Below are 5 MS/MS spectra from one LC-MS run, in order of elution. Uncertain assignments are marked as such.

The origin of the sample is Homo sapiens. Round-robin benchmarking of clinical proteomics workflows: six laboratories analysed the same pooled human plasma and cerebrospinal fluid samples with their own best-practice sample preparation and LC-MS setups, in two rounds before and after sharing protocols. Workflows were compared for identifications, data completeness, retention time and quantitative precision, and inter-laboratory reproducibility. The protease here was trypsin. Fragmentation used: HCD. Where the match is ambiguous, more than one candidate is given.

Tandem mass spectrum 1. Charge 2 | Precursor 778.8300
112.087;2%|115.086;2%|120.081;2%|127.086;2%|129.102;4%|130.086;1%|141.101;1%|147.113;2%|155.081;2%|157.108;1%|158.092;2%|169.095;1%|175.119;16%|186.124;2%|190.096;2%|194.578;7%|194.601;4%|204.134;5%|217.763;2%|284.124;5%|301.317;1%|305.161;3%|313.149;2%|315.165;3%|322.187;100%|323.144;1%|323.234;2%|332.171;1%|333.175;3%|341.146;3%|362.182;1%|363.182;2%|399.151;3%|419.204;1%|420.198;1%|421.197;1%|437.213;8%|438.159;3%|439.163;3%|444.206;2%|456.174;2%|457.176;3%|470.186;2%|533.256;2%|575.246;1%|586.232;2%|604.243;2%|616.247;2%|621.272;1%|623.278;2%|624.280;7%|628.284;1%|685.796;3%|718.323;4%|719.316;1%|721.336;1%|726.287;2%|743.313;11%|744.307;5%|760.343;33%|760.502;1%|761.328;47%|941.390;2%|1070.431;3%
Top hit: ADDK[+57.0215]ETC[+57.0215]FAEEGK (prob. 40%)
Observed mass: 1555.645 Da
Assigned peaks: 120.081 (imm(F)); 129.102 (y1-H2O); 130.086 (y1-NH3); 147.113 (y1); 186.124 (y2-H2O); 204.134 (y2); 315.165 (y3-H2O); 333.175 (y3); 439.163 (b7++); 444.206 (y4-H2O); 470.186 (b4-NH3); 533.256 (y5); 616.247 (b5); 628.284 (y10++); 685.796 (y11++); 743.313 (y12++); 941.390 (y8); 1070.431 (y9)

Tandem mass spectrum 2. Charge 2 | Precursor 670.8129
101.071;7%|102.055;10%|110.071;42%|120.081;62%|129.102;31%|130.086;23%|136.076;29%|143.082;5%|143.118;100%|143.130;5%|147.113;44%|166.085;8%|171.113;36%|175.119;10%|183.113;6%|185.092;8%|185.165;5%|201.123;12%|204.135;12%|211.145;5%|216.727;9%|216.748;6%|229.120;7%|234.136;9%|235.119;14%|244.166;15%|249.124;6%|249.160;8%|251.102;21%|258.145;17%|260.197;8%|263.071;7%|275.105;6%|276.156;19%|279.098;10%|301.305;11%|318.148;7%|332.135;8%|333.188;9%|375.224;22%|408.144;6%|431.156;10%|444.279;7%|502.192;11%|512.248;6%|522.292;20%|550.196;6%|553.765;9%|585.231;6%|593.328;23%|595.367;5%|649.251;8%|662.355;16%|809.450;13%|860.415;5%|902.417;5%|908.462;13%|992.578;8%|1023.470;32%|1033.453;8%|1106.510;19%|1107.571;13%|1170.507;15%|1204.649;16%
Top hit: AVM[+15.9949]DD[-18.0106]FAAFVEK (prob. 80%) / AVM[+15.9949]D[-18.0106]DFAAFVEK (prob. 5%)
Protein match: Albumin (ALB, P02768) | Protein positions: 570-581 | Observed mass: 1339.611 Da
Assigned peaks (top candidate): 102.055 (imm(E)); 120.081 (imm(F)); 129.102 (y1-H2O); 130.086 (y1-NH3); 143.082 (int(AA)); 143.118 (a2); 147.113 (y1); 171.113 (b2); 201.123 (int(VE-CO)); 229.120 (int(VE)); 258.145 (y2-H2O); 263.071 (int(M[+15.9949]D)); 276.156 (y2); 318.148 (b3); 375.224 (y3); 431.156 (int(DD[-18.0106]FA)); 512.248 (y9++); 522.292 (y4); 593.328 (y5); 1023.470 (y9); 1106.510 (y10-CH4SO); 1170.507 (y10)

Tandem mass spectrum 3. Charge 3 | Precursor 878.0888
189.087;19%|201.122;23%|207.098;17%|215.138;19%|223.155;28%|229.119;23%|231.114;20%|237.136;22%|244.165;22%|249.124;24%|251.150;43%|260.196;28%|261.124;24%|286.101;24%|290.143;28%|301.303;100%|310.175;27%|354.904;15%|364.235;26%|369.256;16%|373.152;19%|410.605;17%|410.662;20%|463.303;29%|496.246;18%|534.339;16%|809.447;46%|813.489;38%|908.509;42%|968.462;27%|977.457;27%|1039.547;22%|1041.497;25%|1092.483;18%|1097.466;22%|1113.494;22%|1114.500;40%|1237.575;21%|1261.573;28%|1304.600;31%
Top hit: LVRPEVDVMC[+57.0215]TAFHD[-18.0106]NEETFLK (prob. 20%) / LVRPEVDVMC[+57.0215]TAFHDNEE[-18.0106]TFLK (prob. 5%) / LVRPEVDVMC[+57.0215]TAFHDNE[-18.0106]ETFLK (prob. 5%)
Observed mass: 2631.245 Da
Assigned peaks (top candidate): 260.196 (y2); 310.175 (y5-H2O++); 369.256 (b3); 809.447 (b7); 908.509 (b8); 977.457 (y8); 1039.547 (b9); 1097.466 (y9-NH3); 1113.494 (b19++); 1114.500 (y9); 1261.573 (y10)

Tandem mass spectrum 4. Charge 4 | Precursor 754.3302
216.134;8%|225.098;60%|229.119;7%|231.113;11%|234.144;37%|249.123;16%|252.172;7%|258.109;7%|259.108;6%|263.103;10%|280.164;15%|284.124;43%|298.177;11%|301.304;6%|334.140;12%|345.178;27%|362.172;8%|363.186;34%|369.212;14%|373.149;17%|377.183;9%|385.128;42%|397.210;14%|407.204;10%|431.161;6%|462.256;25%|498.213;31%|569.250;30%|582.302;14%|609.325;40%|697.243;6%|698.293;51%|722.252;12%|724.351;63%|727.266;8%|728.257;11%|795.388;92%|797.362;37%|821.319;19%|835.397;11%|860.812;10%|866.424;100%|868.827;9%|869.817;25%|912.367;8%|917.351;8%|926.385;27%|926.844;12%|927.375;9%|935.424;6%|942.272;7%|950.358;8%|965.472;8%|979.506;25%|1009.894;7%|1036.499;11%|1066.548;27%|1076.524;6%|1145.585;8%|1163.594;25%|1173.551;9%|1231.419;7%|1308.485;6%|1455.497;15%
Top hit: SHC[+57.0215]IAEVENDEM[+15.9949]PADLPSLAADFVESK and an aluminium ion in place of three protons (+23.958 Da), position not fixed by the fragments (prob. 90%)
Protein match: Albumin (ALB, P02768) | Protein positions: 311-337 | Observed mass: 3013.292 Da
Assigned peaks: 216.134 (y2-H2O); 225.098 (b2); 229.119 (int(EV)); 234.144 (y2); 258.109 (int(AAD)); 263.103 (int(DF)); 280.164 (int(LPS-H2O)); 284.124 (int(PAD)); 298.177 (int(LPS)); 334.140 (int(ADF)); 345.178 (y3-H2O); 362.172 (int(DFV)); 363.186 (y3); 369.212 (int(PSLA)); 385.128 (b3); 397.210 (int(PADL)); 431.161 (int(M[+15.9949]PAD)); 462.256 (y4); 498.213 (b4); 569.250 (b5); 582.302 (y11++); 609.325 (y5); 698.293 (b6); 724.351 (y6); 728.257 (b12++); 795.388 (y7); 797.362 (b7); 860.812 (b15-H2O++); 866.424 (y8); 869.817 (b15++); 917.351 (b16-H2O++); 979.506 (y9); 1009.894 (b18-NH3++); 1066.548 (y10); 1145.585 (y11-H2O); 1163.594 (y11); 1308.485 (b11); 1455.497 (b12)

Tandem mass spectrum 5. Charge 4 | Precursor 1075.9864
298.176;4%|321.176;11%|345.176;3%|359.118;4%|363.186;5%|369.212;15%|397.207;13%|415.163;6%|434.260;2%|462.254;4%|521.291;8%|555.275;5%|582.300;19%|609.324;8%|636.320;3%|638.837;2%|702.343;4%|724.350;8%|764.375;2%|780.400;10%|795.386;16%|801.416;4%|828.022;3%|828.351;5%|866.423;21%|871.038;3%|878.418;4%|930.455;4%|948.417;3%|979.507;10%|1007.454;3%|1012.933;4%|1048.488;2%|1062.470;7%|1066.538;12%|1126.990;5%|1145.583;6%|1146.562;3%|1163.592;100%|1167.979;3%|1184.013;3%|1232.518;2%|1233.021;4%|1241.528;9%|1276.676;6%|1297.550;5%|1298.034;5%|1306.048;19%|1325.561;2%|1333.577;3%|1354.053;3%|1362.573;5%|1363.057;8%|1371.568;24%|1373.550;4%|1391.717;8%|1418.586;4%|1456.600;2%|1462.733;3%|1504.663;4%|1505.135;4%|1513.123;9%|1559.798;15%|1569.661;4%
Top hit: EC[+57.0215]C[+57.0215]EKP[+15.9949]LLEKSHC[+57.0215]IAEVENDEMPADLPSLAADFVESK and an aluminium ion in place of three protons (+23.958 Da), position not fixed by the fragments (prob. 20%) / EC[+57.0215]C[+57.0215]EKPLLEKSH[+15.9949]C[+57.0215]IAEVENDEMPADLPSLAADFVESK plus an aluminium ion in place of three protons (+23.958 Da), site not determined (prob. 10%) / EC[+57.0215]C[+57.0215]EKPLLEKSHC[+57.0215]IAEVENDEM[+15.9949]PADLPSLAADFVESK and an aluminium ion in place of three protons (+23.958 Da), position not fixed by the fragments (prob. 10%)
Observed mass: 4299.916 Da
Assigned peaks (top candidate): 298.176 (int(LPS)); 345.176 (y3-H2O); 359.118 (int(END)); 363.186 (y3); 369.212 (int(PSLA)); 397.207 (int(PADL)); 415.163 (int(MPAD)); 462.254 (y4); 555.275 (int(PSLAAD)); 582.300 (y11++); 609.324 (y5); 638.837 (y12++); 724.350 (y6); 780.400 (y15++); 795.386 (y7); 828.022 (b20+++); 828.351 (b20+++ iso1); 866.423 (y8); 871.038 (b21+++); 979.507 (y9); 1012.933 (b16++); 1062.470 (b17++); 1066.538 (y10); 1126.990 (b18++); 1145.583 (y11-H2O); 1146.562 (y11-NH3); 1163.592 (y11); 1184.013 (b19++); 1232.518 (b20-H2O++); 1233.021 (b20-NH3++); 1241.528 (b20++); 1276.676 (y12); 1297.550 (b21-NH3++); 1306.048 (b21++); 1362.573 (b22-H2O++); 1363.057 (b22-NH3++); 1371.568 (b22++); 1391.717 (y13); 1462.733 (y14); 1513.123 (b25++); 1559.798 (y15); 1569.661 (b26++)